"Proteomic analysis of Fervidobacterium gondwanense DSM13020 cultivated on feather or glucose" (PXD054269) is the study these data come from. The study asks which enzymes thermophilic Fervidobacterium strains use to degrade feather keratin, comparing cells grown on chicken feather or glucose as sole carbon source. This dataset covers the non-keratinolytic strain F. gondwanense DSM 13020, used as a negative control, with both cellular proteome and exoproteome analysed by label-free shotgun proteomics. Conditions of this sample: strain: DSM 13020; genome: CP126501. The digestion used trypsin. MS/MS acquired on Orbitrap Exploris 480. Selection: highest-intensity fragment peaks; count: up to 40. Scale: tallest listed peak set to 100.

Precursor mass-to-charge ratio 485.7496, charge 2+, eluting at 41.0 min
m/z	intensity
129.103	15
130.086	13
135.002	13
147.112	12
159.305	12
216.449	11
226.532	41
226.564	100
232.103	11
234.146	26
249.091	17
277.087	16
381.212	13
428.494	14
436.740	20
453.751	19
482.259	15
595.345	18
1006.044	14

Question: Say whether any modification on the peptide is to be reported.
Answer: Yes, report oxidation on M1.

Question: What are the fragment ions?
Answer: 147.112 [y1 +K], 234.146 [y2 +S], 381.212 [y3 +F], 482.259 [y4 +T], 595.345 [y5 +L], 277.087 [b2 +M[+15.9949]E], 129.103 [y1-H2O], 130.086 [y1-NH3], 249.091 [a2], 453.751 [parent-CH4SO(2+)]

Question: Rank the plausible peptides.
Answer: M[+15.9949]EVLTFSK
Est. probability: 0.99

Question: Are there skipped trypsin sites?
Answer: No missed sites.

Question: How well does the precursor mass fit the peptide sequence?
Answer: Computed m/z 485.7493, giving +0.5 ppm error.

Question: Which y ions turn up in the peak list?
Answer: y1, y2, y3, y4 and y5.